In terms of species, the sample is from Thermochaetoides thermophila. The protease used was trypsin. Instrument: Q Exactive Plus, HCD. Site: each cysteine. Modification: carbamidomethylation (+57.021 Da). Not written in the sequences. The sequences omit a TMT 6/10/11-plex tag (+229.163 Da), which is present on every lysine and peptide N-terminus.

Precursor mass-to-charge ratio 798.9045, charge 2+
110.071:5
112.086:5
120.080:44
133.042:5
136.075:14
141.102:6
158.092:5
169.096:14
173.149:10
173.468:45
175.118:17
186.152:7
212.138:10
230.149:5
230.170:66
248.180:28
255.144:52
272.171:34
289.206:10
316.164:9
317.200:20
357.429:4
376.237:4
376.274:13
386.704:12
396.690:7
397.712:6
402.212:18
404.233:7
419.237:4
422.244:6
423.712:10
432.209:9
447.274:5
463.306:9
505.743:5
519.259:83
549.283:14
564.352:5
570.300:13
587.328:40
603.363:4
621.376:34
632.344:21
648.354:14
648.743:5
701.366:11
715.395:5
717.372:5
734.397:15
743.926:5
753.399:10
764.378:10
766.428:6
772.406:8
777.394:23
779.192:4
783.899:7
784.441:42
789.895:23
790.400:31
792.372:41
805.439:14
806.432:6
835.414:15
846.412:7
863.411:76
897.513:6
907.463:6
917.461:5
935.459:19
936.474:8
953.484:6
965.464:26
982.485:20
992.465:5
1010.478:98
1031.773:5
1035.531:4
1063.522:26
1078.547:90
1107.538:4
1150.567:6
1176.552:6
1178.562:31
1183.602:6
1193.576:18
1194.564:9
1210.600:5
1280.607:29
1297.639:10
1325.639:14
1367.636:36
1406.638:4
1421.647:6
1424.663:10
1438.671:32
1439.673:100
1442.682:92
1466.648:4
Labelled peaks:
112.086: immonium R-17
120.080: immonium F
133.042: immonium C(cam)
141.102: int PA-28
158.092: y1-17
169.096: int PA
175.118: y1
230.170: whole tag
255.144: y2-17
272.171: y2
289.206: a1
316.164: int AFP
317.200: b1
376.237: a2
402.212: y3-17
404.233: b2
419.237: y3
519.259: b3
570.300: y5-17
587.328: y5
632.344: b4
717.372: y6-17
734.397: y6
764.378: a5
789.895: precursor-18^2
790.400: precursor-18^2+i
792.372: b5
805.439: y7
835.414: a6
863.411: b6
965.464: y8
982.485: a7
992.465: b7-18
1010.478: b7
1078.547: y9
1107.538: b8
1150.567: a9
1176.552: y10-17
1178.562: b9
1193.576: y10
1280.607: y11
1297.639: a10
1325.639: b10
Shortlist: {"SSDLCAFPAFPR": "99%"}
Modified residues: only the fixed ones
Elemental formula: C69[13C]4H110N17[15N]O20S
Matched intensity: 57%
Bonds covered: 11 of 11
Protein's organism: Chaetomium thermophilum
Measured neutral mass: 1595.794 Da
Likely also present: DGFVESAQFGDNLYGTSK, charge 3, m/z 798.40; its peaks: y1 376.274, y2 463.306, b3 549.283, y3 564.352, y4 621.376, b4 648.354, b5 777.394, y5 784.441, b7 935.459, b8 1063.522